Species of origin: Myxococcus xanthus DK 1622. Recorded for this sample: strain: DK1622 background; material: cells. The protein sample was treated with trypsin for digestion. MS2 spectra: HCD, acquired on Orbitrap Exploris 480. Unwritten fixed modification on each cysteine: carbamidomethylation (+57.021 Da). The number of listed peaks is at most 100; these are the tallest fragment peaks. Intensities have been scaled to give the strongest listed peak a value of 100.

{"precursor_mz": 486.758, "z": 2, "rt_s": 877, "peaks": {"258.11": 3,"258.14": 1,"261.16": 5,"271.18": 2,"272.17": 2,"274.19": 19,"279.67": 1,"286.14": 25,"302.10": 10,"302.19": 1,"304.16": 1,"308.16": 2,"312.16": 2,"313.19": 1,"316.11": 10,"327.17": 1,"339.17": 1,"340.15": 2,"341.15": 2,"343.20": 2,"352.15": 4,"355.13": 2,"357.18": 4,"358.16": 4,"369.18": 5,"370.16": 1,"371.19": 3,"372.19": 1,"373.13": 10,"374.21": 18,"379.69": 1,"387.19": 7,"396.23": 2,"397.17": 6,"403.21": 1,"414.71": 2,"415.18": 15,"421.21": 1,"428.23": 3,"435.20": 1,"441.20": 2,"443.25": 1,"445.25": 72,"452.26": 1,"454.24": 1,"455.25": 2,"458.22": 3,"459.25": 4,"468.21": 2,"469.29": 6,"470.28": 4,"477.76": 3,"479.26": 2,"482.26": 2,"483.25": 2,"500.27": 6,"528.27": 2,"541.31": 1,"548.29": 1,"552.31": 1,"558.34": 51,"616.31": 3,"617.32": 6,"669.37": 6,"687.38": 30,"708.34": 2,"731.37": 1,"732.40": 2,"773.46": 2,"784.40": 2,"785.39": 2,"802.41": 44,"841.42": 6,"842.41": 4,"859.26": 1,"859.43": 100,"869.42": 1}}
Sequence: LGDELAQAR [99%]
Modifications: none; Elemental formula: C40H69N13O15; Calculated mass: 971.5036 Da; Intensity explained: 74%; Cleavages seen: 6 of 8; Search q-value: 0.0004; Observed mass: 971.501 Da; Residues whose order the peaks leave open: Q7-R9
Identified fragments:
  859.43 y(8)
  445.25 y(4)
  558.34 y(5)
  802.41 y(7)
  687.38 y(6)
  286.14 b(3)
  374.21 y(3)
  415.18 b(4)
  302.10 internal GDE
  387.19 a(4)
  669.37 y(6)-H2O
  841.42 y(8)-H2O
  397.17 b(4)-H2O
  500.27 a(5)
  358.16 internal DEL
  428.23 y(4)-NH3
  477.76 p-H2O^2+
  528.27 b(5)
  340.15 internal DEL-H2O
  784.40 y(7)-H2O
  541.31 y(5)-NH3
  313.19 internal LAQ
  279.67 y(5)^2+
  258.14 a(3)
  421.21 y(8)-H2O^2+